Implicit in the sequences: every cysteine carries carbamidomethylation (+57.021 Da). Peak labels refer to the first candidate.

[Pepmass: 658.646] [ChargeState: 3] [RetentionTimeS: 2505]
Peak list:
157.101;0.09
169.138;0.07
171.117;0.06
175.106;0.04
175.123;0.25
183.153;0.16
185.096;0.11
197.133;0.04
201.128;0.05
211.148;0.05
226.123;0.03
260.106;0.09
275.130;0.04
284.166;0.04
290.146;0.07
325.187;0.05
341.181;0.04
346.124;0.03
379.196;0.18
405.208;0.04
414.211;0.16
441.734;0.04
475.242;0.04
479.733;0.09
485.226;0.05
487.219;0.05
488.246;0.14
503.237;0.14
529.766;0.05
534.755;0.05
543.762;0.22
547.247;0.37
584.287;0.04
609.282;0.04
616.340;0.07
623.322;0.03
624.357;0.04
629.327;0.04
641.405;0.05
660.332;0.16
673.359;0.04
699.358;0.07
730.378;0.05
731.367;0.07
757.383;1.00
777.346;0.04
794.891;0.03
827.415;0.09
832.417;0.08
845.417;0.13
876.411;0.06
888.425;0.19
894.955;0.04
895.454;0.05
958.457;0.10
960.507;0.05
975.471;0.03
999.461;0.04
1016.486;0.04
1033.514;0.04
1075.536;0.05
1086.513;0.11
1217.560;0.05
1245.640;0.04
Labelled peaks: 290.146 y2 | 888.425 y7 | 1016.486 y8 | 827.415 b8 | 958.457 b9 | 1086.513 b10 | 999.461 y8-NH3
Rank 1: AIEDVLADMQKPEPM(+15.99)DR
Probability correct: 90%
Other possibilities: none
Share of listed intensity explained: 11%
Bond coverage: 4 of 16
Protein match: Transcription-repair-coupling factor (mfd, O52236)
Position in protein: 663-679
Protein's organism: Myxococcus xanthus
Residues whose order the peaks leave open: A1-D8, K11-M15, D16-R17

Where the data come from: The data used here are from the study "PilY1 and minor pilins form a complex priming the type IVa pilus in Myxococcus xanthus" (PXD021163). Species sampled: Myxococcus xanthus DK 1622. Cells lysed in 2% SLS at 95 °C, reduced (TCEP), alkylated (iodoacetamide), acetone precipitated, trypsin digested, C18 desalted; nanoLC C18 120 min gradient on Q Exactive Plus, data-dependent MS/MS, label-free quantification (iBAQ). Conditions of this sample: strain: DK1622 derivative. The protease used was trypsin.